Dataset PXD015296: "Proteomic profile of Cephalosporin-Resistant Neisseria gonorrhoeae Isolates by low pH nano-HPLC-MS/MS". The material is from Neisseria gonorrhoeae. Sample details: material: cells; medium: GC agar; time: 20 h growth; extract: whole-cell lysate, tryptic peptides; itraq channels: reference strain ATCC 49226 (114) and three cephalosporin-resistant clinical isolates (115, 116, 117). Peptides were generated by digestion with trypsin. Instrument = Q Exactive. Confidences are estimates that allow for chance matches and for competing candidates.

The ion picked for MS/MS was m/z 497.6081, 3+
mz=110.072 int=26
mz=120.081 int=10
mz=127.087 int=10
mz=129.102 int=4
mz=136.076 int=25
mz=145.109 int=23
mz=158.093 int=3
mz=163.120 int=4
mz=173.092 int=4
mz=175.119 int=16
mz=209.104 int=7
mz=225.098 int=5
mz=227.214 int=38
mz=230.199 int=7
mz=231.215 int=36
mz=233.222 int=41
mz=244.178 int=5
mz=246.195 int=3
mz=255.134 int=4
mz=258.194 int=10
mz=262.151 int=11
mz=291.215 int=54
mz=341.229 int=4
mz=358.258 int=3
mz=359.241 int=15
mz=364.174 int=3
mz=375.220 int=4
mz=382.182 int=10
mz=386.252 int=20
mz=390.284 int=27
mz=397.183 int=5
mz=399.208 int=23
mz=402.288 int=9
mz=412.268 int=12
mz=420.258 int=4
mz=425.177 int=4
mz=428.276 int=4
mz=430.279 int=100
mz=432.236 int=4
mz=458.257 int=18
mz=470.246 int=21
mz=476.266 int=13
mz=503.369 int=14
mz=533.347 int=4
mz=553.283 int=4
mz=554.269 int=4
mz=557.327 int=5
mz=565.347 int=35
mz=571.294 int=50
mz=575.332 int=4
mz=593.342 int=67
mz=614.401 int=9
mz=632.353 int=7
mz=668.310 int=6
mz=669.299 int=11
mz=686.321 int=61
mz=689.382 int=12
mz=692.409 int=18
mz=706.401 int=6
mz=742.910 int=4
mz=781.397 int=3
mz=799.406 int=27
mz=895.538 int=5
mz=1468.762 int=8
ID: (+144.10)-ITAYVIDTAHSR
Confidence: high, 99%
Competing matches: none in contention
Molecular formula: C63[13C]3H107N18[15N]O20; Calculated mass: 1489.8011 Da; Precursor error: +0.9 ppm; Matched intensity: 62%; Cleavages seen: 11 of 11; Measured neutral mass: 1489.802 Da; Residues the ladder does not order: none
Fragment assignments: 175.119 -> y1 | 262.151 -> y2 | 399.208 -> y3 | 470.246 -> y4 | 571.294 -> y5 | 686.321 -> y6 | 799.406 -> y7 | 258.194 -> b1 | 359.241 -> b2 | 430.279 -> b3 | 593.342 -> b4 | 692.409 -> b5 | 158.093 -> y1-NH3 | 382.182 -> y3-NH3 | 553.283 -> y5-H2O | 554.269 -> y5-NH3 | 668.310 -> y6-H2O | 669.299 -> y6-NH3 | 781.397 -> y7-H2O | 341.229 -> b2-H2O | 412.268 -> b3-H2O | 575.332 -> b4-H2O | 230.199 -> a1 | 402.288 -> a3 | 565.347 -> a4 | 173.092 -> internal TA | 209.104 -> internal AH | 225.098 -> internal HS | 397.183 -> internal TAHS | 425.177 -> internal DTAH | 110.072 -> imm H | 136.076 -> imm Y | 145.109 -> tag ion